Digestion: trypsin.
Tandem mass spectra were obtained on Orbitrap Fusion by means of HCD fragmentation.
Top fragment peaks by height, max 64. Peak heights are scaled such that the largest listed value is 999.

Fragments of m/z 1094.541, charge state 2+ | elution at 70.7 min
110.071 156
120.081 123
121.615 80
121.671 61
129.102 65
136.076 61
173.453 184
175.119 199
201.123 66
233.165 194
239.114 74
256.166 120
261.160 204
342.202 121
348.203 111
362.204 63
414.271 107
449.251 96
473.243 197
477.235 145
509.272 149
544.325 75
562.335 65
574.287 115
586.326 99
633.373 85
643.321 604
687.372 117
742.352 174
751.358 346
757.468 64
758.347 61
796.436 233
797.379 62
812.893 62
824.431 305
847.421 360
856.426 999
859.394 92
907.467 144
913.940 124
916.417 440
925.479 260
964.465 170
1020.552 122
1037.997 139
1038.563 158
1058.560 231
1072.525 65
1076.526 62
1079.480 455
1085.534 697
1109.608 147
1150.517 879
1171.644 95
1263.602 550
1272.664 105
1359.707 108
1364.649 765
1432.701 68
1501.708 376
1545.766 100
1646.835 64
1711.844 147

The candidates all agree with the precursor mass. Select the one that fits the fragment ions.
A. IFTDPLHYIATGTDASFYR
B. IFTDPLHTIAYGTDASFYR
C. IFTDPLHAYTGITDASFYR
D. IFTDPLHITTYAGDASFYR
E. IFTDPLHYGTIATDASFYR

Choose B, IFTDPLHTIAYGTDASFYR.

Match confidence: almost certain
Fragment annotation: {"y15²⁺": 856.426, "y10": 1150.517, "y12": 1364.649, "precursor-H2O²⁺": 1085.534, "y5": 643.321, "y11": 1263.602, "y9": 1079.480, "y8": 916.417, "y13": 1501.708, "y15-H2O²⁺": 847.421, "y13²⁺": 751.358, "b7": 824.431, "b8": 925.479, "a7": 796.436, "b2": 261.160, "y1": 175.119, "a2": 233.165, "y13-H2O²⁺": 742.352, "y17²⁺": 964.465, "b9": 1038.563, "imm. H": 110.071, "y15": 1711.844, "b10": 1109.608, "b4": 477.235, "b8-H2O": 907.467, "y18²⁺": 1037.997, "y16²⁺": 913.940, "imm. F": 120.081, "b9-H2O": 1020.552, "b6": 687.372, "b5": 574.287, "internal-PLH": 348.203, "b11": 1272.664, "b14": 1545.766, "internal-PLHT": 449.251, "y7": 859.394, "internal-PLHTIA": 633.373, "internal-HT": 239.114, "internal-PLHTI": 562.335, "b3": 362.204, "y6": 758.347, "imm. Y": 136.076}